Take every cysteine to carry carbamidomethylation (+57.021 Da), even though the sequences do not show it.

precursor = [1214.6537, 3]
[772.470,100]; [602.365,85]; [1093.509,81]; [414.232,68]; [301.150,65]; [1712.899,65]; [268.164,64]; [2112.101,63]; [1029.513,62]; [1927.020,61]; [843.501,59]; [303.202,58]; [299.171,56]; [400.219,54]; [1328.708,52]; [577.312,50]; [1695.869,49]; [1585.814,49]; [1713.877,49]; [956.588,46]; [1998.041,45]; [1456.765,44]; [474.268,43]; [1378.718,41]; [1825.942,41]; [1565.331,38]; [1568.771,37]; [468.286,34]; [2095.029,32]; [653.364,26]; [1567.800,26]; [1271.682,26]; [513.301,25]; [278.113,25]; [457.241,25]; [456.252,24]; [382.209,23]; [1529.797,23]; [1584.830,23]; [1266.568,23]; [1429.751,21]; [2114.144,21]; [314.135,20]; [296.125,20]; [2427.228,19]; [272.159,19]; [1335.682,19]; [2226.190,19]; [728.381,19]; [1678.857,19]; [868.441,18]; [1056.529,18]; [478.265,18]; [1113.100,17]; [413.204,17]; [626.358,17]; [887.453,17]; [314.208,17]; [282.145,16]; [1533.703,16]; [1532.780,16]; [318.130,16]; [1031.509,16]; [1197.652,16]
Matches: {"LTAQVASLTSELTTLNATIQQQDQELAGLKQQAK with an M+1 precursor": "45%"}
Observed mass: 3640.939 Da (M+1 peak)
Matched peaks:
474.268,y4
602.365,y5
772.470,y7
843.501,y8
956.588,y9
1328.708,y12
1456.765,y13
1584.830,y14
1712.899,y15
1825.942,y16
1927.020,y17
1998.041,y18
2112.101,y19
1113.100,y20^2
1378.718,y25^2
1713.877,y32^2
414.232,b4
513.301,b5
456.252,y4-H2O
457.241,y4-NH3
1567.800,y14-NH3
1695.869,y15-NH3
268.164,b3-H2O
653.364,b7-H2O
1197.652,b12-NH3
272.159,int. ASL
299.171,int. AQV
301.150,int. TAQ
318.130,int. TSE
400.219,int. TAQV

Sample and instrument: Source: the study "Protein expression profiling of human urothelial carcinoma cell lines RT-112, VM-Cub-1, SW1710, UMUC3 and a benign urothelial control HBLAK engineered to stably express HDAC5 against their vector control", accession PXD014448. Sample species: Homo sapiens. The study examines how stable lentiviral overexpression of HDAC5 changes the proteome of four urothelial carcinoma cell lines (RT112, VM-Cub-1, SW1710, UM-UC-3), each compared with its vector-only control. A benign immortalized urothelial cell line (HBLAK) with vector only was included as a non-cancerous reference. The sample: strain: VM-CUB-1; material: cultured cells; genotype: empty vector control; health: urothelial carcinoma; medium: DMEM GlutaMAX with 10% fetal calf serum. For digestion, trypsin was used. Setup: Q Exactive, HCD.